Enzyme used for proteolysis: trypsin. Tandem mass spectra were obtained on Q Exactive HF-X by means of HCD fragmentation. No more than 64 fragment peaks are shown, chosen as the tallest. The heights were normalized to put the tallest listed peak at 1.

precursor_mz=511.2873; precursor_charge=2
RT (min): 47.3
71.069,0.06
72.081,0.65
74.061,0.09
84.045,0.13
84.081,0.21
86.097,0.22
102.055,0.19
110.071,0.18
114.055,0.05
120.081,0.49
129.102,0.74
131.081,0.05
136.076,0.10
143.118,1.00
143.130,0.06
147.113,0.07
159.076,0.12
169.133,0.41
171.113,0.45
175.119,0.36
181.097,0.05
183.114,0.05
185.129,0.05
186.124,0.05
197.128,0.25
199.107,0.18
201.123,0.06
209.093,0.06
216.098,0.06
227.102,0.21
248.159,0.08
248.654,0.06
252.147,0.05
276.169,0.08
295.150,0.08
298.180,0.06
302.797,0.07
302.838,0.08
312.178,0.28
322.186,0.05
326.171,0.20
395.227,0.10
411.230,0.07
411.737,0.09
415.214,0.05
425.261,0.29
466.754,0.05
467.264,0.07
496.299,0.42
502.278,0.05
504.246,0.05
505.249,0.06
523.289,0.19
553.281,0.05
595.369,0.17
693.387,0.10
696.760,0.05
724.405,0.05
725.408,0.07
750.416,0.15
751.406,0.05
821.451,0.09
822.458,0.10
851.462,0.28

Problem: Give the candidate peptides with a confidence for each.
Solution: AVTGGLGAFTK, 99%

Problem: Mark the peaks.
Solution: 72.081 = imm(V); 74.061 = imm(T); 84.081 = imm(K-NH3); 86.097 = imm(L/I); 120.081 = imm(F); 129.102 = y(1)-H2O; 143.118 = a(2); 147.113 = y(1); 171.113 = b(2); 216.098 = TGG internal; 248.159 = y(2); 395.227 = y(3); 467.264 = y(10)-NH3++; 502.278 = precursor-H2O++; 523.289 = y(5); 693.387 = y(7); 750.416 = y(8); 851.462 = y(9)

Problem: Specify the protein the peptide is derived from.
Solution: YEATS domain-containing protein 2 (Yeats2, Q3TUF7), residues 576 to 586.

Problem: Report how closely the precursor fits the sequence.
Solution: The deviation from the calculated m/z of 511.2875 is -0.3 ppm.